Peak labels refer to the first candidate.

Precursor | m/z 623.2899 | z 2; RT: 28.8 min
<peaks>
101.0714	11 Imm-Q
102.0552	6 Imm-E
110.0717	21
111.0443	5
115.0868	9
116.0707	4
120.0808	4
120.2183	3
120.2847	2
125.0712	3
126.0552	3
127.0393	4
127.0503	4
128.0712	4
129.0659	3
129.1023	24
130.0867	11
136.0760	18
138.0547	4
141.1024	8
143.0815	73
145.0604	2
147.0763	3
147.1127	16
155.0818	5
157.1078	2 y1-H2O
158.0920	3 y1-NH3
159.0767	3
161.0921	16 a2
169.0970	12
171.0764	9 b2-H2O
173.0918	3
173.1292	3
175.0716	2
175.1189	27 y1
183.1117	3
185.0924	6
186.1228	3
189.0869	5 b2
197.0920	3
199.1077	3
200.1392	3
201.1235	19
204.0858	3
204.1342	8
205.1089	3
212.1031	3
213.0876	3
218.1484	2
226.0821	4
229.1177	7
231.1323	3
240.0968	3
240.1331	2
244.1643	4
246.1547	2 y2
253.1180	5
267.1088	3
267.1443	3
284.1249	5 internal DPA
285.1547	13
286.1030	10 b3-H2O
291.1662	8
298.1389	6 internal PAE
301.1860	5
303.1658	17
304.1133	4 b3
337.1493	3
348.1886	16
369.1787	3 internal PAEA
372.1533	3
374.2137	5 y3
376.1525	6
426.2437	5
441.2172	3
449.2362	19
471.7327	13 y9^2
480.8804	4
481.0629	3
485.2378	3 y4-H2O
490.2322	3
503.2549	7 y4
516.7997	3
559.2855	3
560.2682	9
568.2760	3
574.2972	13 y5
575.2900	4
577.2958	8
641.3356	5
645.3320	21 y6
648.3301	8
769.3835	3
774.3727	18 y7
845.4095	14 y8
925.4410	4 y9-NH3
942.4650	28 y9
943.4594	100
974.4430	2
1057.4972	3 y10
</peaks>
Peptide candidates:
1. TSDPAEAAEQAR (prob. 99%)
Precursor mass error: +1.6 ppm; Cleavages seen: 10 of 11; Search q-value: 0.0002; Protein: EG:BACR25B3.9 protein (Klp3A, Q9XZ29); Location: 810-821; Neutral mass: 1244.565 Da; Order taken from the database: T1-S2

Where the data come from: The biological source of the sample is Drosophila melanogaster. enzyme=trypsin. Fragmentation: HCD; instrument: Q Exactive.